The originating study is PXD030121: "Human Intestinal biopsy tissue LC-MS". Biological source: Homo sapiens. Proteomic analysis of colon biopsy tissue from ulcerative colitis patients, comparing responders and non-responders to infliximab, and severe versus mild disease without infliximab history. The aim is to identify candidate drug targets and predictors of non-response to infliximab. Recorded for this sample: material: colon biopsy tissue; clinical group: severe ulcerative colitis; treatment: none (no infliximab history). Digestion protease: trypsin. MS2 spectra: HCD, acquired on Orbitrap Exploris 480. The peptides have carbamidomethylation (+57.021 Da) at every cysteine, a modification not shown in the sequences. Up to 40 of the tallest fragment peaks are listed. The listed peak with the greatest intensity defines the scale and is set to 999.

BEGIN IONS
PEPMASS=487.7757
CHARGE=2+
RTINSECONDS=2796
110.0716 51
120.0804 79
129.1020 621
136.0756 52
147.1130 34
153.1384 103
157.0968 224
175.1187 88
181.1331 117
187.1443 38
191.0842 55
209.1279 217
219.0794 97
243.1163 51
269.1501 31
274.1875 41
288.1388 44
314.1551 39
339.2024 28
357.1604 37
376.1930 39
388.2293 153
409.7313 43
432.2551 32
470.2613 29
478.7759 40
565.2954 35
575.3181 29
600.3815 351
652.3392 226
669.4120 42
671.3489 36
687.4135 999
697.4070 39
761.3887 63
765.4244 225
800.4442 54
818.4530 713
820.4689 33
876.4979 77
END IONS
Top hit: GVMSLVNVR
How sure: firm
Precursor error: -1.1 ppm
Matched intensity: 65%
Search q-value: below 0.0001
From protein: Rabankyrin-5 (ANKFY1, Q9P2R3)
Protein positions: 157-165
Protein's organism: Homo sapiens
Peak annotations: 129.1020 (a2) | 157.0968 (b2) | 175.1187 (y1) | 191.0842 (int. MS-28) | 219.0794 (int. MS) | 274.1875 (y2) | 288.1388 (b3) | 357.1604 (b4-18) | 388.2293 (y3) | 409.7313 (y7(2+)) | 600.3815 (y5) | 687.4135 (y6) | 818.4530 (y7)